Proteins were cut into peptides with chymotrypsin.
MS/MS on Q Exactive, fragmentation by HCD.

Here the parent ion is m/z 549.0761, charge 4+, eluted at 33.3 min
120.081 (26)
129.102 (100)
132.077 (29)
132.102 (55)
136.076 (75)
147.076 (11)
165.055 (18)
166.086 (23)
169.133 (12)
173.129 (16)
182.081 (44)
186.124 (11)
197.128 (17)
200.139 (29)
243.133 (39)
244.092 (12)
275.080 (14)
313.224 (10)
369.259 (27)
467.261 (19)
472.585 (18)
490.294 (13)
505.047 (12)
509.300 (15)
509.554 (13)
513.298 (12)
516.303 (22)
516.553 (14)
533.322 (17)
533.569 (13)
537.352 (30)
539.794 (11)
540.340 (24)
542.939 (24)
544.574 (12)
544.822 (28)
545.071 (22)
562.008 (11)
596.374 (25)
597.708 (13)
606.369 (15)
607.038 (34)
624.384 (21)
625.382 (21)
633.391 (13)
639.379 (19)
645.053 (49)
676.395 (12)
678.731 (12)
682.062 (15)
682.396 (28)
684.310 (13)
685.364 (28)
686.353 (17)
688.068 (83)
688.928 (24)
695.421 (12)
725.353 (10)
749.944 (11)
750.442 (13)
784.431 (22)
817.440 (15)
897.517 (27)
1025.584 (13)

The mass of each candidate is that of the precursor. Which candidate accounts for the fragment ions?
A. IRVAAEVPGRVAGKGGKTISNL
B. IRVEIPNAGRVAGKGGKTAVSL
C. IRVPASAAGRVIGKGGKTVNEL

The answer is IRVPASAAGRVIGKGGKTVNEL, option C.

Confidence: confident, 99%
Fragment assignments:
y_1	132.102
y_2-18	243.133
b_3	369.259
b_10^2	490.294
b_5	537.352
parent-18^4	544.574
parent-17^4	544.822
parent-17^4 M+1	545.071
b_12^2	596.374
b_6-18	606.369
b_19^3	607.038
b_6	624.384
b_20^3	645.053
b_21^3	688.068
b_14^2	688.928
b_7	695.421
y_15^2	749.944
y_15^2 M+1	750.442
y_8	817.440